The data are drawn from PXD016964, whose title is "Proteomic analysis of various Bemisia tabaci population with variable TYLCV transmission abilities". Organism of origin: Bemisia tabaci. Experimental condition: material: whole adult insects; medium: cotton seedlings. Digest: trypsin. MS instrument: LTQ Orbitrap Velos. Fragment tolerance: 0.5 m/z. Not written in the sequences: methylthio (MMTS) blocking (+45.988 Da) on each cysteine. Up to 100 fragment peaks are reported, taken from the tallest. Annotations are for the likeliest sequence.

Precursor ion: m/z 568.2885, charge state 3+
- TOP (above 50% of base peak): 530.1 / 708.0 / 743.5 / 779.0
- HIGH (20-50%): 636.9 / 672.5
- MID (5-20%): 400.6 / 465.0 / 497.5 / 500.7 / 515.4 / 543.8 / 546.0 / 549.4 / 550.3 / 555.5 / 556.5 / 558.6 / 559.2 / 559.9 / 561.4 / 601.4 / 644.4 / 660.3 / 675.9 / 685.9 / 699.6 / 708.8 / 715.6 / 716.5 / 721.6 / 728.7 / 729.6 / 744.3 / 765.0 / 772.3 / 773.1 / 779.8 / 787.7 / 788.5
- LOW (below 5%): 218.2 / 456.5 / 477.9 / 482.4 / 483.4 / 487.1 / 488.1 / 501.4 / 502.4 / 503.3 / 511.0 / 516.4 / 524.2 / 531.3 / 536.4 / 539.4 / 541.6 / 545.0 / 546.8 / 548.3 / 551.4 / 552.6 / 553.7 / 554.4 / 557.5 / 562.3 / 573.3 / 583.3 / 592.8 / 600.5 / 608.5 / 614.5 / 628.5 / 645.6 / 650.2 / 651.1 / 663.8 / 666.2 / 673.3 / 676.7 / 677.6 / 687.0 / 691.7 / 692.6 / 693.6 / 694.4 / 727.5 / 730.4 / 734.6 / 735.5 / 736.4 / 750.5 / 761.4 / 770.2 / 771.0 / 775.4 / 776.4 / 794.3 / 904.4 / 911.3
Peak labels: 218.2 (y2); 644.4 (y8); 775.4 (y9); 904.4 (y10); 716.5 (y14(2+)); 465.0 (b7(2+)); 636.9 (b11(2+)); 672.5 (b12(2+)); 708.0 (b13(2+)); 743.5 (b14(2+)); 779.0 (b15(2+)); 530.1 (b8(2+) or y15(3+)); 645.6 (y8 13C); 776.4 (y9 13C)
Possible peptides:
#1 DRLREEEMAAAAAAAK: almost certain
Elemental formula: C69H119N23O25S
Theoretical neutral mass: 1701.8468 Da
Mass error: -1.8 ppm
Explained intensity: 50%
Source protein: Ribosomal protein L3 (BEMITA_LOCUS11336, A0A9P0AJ42)
Protein positions: 397-412
Taxon: Bemisia tabaci
Neutral mass: 1701.844 Da